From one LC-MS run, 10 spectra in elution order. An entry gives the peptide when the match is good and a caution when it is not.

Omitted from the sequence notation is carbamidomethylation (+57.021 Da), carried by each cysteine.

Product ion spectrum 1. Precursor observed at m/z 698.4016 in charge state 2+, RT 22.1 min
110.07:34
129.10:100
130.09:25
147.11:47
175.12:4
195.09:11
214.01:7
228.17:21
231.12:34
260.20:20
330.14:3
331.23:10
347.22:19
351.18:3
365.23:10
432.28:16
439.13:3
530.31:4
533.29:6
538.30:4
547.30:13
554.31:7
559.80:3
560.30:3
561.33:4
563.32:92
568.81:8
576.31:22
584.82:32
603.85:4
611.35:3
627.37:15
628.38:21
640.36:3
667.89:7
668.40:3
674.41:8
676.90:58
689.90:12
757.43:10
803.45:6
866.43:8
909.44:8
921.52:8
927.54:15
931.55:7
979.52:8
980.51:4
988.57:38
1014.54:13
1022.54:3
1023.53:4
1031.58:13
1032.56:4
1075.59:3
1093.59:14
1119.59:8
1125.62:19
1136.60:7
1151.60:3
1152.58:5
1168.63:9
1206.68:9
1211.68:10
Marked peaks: Imm-H 110.07, y1-H2O 129.10, y1-NH3 130.09, y1 147.11, b2 228.17, y2 260.20, y3 331.23, b3-H2O 347.22, b3 365.23, y4 432.28, b9²⁺ 533.29, b10-H2O²⁺ 559.80, b10-NH3²⁺ 560.30, y5 561.33, b10²⁺ 568.81, y10-NH3²⁺ 576.31, y10²⁺ 584.82, y11-NH3²⁺ 640.36, y6 674.41, precursor-NH3²⁺ 689.90, y7 803.45, y9-NH3 1014.54, y9 1031.58, b10-NH3 1119.59, b10 1136.60, y10-NH3 1151.60, y10 1168.63
Best candidate: VKHGK(+43.01)EIETAIK
Certainty: possible

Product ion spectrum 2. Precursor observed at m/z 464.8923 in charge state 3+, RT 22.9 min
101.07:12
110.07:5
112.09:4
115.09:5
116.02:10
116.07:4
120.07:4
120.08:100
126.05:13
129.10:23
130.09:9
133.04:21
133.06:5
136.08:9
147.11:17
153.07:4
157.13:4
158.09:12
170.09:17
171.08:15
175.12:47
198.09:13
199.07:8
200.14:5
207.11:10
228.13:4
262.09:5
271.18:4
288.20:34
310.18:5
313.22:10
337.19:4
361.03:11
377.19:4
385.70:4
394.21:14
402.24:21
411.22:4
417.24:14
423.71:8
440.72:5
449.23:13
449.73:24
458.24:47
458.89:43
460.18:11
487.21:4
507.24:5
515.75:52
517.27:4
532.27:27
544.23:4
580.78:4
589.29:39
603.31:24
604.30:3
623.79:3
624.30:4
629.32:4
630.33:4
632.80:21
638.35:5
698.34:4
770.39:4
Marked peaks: Imm-R-NH3 112.09, Imm-C(cam) 133.04, y1-NH3 158.09, y1 175.12, b2 200.14, y2-NH3 271.18, y2 288.20, b3 313.22, y3 417.24, y4 532.27, y5 603.31, b6 629.32
Best candidate: KALSNDCADEIR with an M+1 precursor
Certainty: confident
Backbone bonds with an ion: 8 of 11

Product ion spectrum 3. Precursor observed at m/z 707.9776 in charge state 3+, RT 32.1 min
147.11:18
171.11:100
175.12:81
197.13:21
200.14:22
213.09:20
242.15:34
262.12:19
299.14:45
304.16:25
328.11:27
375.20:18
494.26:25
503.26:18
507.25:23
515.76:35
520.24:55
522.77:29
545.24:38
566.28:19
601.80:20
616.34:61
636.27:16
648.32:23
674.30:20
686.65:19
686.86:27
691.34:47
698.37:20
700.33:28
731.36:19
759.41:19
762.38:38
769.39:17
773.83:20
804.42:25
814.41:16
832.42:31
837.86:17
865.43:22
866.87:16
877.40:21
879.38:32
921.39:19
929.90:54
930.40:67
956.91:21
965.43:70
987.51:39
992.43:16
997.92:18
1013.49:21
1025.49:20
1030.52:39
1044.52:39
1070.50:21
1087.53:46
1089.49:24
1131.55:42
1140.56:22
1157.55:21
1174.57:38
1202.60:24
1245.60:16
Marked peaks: y1 175.12, b2 200.14, y2 304.16, y3 375.20, y4 503.26, y5 616.34, precursor-CH4SO³⁺ 686.65, y6 731.36, y12²⁺ 773.83, y7-H2O 814.41, y7 832.42, y13²⁺ 837.86
Best candidate: KATM(+15.99)QFEQCQTDLQAER, carrying a sodium ion in place of a proton (+21.982 Da) at an undetermined site
Certainty: probable

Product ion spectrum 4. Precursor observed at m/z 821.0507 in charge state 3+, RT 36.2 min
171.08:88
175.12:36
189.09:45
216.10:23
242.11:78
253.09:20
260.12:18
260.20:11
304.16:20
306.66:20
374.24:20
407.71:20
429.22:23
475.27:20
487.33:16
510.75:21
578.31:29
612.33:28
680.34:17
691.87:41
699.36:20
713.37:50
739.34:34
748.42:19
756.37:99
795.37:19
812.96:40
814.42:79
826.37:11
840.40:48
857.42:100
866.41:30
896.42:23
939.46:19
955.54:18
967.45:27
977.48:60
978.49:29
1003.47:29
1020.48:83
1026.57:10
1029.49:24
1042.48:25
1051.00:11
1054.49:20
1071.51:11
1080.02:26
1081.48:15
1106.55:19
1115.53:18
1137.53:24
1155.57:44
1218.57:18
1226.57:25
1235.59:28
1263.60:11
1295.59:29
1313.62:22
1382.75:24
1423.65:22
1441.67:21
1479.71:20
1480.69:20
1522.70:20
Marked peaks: b2-H2O 171.08, y1 175.12, b2 189.09, int. SQ 216.10, b3-H2O 242.11, int. DH 253.09, b3 260.12, y2 304.16, y4²⁺ 306.66, y7²⁺ 429.22, y3 475.27, y8²⁺ 510.75, y4 612.33, y5 699.36, y6-NH3 739.34, y6 756.37, b9 826.37, y7-NH3 840.40, y7 857.42, b10 939.46, y8-NH3 1003.47, y8 1020.48, y19-NH3²⁺ 1042.48, y19²⁺ 1051.00, b12-H2O 1137.53, y10-NH3 1218.57, b13 1226.57, y10 1235.59, b14-H2O 1295.59, b15-H2O 1423.65, b15 1441.67, y13 1522.70
Best candidate: TSATGGVDHLTDASQYTGSHK(+43.01)ER
Certainty: probable
Backbone bonds with an ion: 14 of 22

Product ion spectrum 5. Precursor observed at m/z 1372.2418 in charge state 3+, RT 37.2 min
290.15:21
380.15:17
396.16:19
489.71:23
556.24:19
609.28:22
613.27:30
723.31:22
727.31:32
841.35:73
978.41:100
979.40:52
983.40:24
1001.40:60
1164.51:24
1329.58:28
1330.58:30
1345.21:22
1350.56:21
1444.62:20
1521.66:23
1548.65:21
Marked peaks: y2 290.15, b4 396.16, y8²⁺ 489.71, y4 556.24, b6 609.28, y5 613.27, b7 723.31, y6 727.31, y7 841.35, y8 978.41, b9-H2O 983.40, b9 1001.40, y10 1164.51, b12 1329.58, b12 isotope 1330.58
Best candidate: HSGNVNNYDQTVNYQCEGNGYISGM(+15.99)ESVHNNGHEDR with an M+3 precursor
Certainty: likely
Lower-ranked matches: HSGNVNNYDQTVNYQCEGN(+0.98)GYISGM(+15.99)ESVHNNGHEDR with an M+2 precursor, unlikely; HSGNVNNYDQTVN(+0.98)YQCEGNGYISGM(+15.99)ESVHNNGHEDR with an M+2 precursor, unlikely
The 1 Da shift has two readings: isotope or deamidation.

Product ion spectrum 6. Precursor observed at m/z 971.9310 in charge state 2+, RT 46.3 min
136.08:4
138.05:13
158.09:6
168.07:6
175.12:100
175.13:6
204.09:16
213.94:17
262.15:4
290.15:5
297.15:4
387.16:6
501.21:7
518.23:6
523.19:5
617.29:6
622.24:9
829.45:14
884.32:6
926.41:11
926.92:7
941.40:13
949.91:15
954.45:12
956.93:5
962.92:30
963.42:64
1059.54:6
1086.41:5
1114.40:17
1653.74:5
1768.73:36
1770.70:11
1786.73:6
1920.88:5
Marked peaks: y1-NH3 158.09, y1 175.12, y2 290.15, b4-H2O 297.15, y3-NH3 387.16, y4-NH3 501.21, y4 518.23, y5 617.29, y7 829.45, b9 884.32, precursor-H2O²⁺ 962.92, precursor-NH3²⁺ 963.42, y9 1059.54, a11 1086.41, b11 1114.40, b17 1768.73
Best candidate: GGSLCSGNETELVVNNDR with a sodium ion in place of a proton (+21.982 Da) (unlocalised)
Certainty: possible

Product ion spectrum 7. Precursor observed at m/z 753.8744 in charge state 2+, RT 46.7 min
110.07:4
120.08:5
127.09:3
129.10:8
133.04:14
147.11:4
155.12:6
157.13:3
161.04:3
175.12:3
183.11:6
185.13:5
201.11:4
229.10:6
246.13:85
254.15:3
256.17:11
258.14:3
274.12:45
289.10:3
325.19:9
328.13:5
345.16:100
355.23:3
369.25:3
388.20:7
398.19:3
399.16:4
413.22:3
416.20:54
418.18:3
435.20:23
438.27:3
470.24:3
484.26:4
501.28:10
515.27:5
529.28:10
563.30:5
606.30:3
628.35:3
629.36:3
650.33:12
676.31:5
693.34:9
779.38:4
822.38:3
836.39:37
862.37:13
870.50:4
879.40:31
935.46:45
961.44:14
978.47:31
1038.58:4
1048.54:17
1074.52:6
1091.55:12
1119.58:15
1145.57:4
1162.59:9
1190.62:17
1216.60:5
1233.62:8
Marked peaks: y1-H2O 129.10, a1 133.04, y1 147.11, int. LA-CO 157.13, int. LA 185.13, a2 246.13, int. LAA 256.17, y2-NH3 258.14, b2 274.12, int. CQ 289.10, b3 345.16, int. AAIV 355.23, int. LAAI 369.25, a4 388.20, b4-H2O 398.19, b4 416.20, y3-NH3 418.18, y3 435.20, a5 501.28, b5 529.28, y4 606.30, b6 628.35, y5-NH3 676.31, y5 693.34, y6 822.38, y7-NH3 862.37, y7 879.40, y8-NH3 961.44, y8 978.47, y9-NH3 1074.52, y9 1091.55, y10-NH3 1145.57, y10 1162.59, y11-NH3 1216.60, y11 1233.62
Best candidate: CLAAIVGESK(+43.01)CQK
Certainty: probable
Backbone bonds with an ion: 10 of 12

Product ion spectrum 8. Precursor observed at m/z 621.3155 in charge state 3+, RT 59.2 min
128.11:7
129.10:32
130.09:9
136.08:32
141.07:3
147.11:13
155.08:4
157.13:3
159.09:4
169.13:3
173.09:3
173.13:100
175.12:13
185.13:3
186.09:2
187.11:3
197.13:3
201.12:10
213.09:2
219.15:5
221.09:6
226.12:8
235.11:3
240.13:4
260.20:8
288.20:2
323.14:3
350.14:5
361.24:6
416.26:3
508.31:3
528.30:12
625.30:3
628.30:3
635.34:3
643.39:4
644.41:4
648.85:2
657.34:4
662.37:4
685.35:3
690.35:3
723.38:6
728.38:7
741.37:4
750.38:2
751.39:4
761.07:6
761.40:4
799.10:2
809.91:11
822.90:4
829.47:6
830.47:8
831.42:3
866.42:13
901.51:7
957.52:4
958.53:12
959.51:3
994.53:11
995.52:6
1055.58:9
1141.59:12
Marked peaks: no assignments
Best candidate: none found

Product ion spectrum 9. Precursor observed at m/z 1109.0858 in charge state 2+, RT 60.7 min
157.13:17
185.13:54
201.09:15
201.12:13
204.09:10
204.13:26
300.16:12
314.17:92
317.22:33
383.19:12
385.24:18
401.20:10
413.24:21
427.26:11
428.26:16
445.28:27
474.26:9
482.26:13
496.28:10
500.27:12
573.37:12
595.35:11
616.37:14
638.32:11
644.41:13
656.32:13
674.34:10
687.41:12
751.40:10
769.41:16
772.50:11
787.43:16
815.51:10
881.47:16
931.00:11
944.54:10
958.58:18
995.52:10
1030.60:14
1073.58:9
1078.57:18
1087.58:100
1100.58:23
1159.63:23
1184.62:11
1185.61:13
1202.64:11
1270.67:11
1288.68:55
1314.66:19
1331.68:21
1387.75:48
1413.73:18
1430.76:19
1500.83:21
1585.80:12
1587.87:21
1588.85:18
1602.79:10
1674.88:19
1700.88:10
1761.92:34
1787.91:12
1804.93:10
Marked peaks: a2 157.13, b2 185.13, int. AE 201.09, int. SL 201.12, y2 204.13, int. AEV 300.16, b3 314.17, y3 317.22, a4 385.24, b4 413.24, y4-H2O 427.26, y4-NH3 428.26, y4 445.28, b5-H2O 482.26, b5 500.27, y5 573.37, y6 644.41, b7-H2O 656.32, b7 674.34, b8-H2O 769.41, b8 787.43, y7 815.51, y9 1073.58, precursor-NH3²⁺ 1100.58, y10-H2O 1184.62, y10-NH3 1185.61, y10 1202.64, y11-NH3 1314.66, y11 1331.68, y12-NH3 1413.73, y12 1430.76, y15-NH3 1700.88, y16-NH3 1787.91, y16 1804.93
Best candidate: LAEVSSSLVEEEEK(+43.01)AKQLGK
Certainty: possible
Lower-ranked matches: LAEVSSSLVEEEEKAK(+43.01)QLGK, unlikely
The peaks do not settle the modification site.

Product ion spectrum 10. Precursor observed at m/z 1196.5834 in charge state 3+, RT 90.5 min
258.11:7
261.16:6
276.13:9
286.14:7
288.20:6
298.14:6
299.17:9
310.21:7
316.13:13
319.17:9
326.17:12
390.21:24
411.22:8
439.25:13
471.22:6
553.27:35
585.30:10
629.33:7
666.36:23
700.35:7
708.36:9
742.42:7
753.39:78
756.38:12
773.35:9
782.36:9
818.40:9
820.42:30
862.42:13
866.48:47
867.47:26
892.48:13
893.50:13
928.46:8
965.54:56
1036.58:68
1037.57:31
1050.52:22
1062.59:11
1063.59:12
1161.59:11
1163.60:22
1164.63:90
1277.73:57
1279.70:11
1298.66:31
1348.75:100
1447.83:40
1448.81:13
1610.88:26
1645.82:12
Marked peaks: int. QAV 299.17, int. PAM(+15.99) 316.13, y3 319.17, y4 390.21, y5 553.27, y6 666.36, y7 753.39, b7 862.42, y8 866.48, y9 965.54, y10 1036.58, y11 1164.63, y12 1277.73, y13 1348.75, y14 1447.83, y15 1610.88
Best candidate: EKMTQIMFETFNCPAM(+15.99)YVAIQAVLSLYASGR with an M+2 precursor
Certainty: likely
Lower-ranked matches: EKMTQIM(+15.99)FETFNCPAMYVAIQAVLSLYASGR with an M+2 precursor, unlikely; EKM(+15.99)TQIMFETFNCPAMYVAIQAVLSLYASGR with an M+2 precursor, unlikely
The peaks do not settle the modification site.

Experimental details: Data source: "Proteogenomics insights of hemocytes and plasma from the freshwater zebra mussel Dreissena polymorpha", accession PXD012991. Sample organism: Dreissena polymorpha. Proteins run briefly into SDS-PAGE, excised as a single band, trypsin digested; peptides analysed by LC-MS/MS on a Q Exactive HF. Proteolysis: trypsin.